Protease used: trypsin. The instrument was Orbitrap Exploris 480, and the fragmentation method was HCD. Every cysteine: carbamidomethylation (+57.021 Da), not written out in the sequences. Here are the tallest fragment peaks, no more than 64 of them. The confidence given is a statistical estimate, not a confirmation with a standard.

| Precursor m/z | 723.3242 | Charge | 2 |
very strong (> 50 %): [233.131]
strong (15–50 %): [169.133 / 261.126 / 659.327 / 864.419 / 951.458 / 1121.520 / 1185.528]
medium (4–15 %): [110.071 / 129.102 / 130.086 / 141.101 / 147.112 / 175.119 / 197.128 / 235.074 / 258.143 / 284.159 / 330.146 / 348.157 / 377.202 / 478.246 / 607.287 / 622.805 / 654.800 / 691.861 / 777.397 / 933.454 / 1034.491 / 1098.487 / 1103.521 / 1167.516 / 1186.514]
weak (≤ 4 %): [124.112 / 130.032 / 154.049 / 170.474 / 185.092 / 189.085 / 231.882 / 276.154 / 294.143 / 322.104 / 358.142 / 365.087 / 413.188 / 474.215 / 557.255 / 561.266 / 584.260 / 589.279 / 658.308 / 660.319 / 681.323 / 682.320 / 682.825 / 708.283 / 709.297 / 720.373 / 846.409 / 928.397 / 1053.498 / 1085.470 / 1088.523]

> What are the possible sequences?
1. M[Oxidation]ISM[Oxidation]SSGLETTEK (99%)

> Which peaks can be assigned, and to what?
147.11 y1 | 276.15 y2 | 377.20 y3 | 478.25 y4 | 607.29 y5 | 720.37 y6 | 777.40 y7 | 864.42 y8 | 951.46 y9 | 1098.49 y10 | 1185.53 y11 | 261.13 b2 | 348.16 b3 | 129.10 y1-H2O | 130.09 y1-NH3 | 258.14 y2-H2O | 589.28 y5-H2O | 846.41 y8-H2O | 933.45 y9-H2O | 1034.49 y10-CH4SO | 1121.52 y11-CH4SO | 1167.52 y11-H2O | 584.26 y11-H2O²⁺ | 197.13 b2-CH4SO | 284.16 b3-CH4SO | 330.15 b3-H2O | 233.13 a2 | 235.07 SM[Oxidation] internal | 322.10 SM[Oxidation]S internal

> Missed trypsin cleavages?
Missed sites: 0.

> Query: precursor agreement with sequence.
Error -6.0 ppm vs. calculated m/z 723.3286.

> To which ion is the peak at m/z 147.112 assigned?
m/z 147.112 corresponds to y1, i.e. the last residue (K), charge 1+.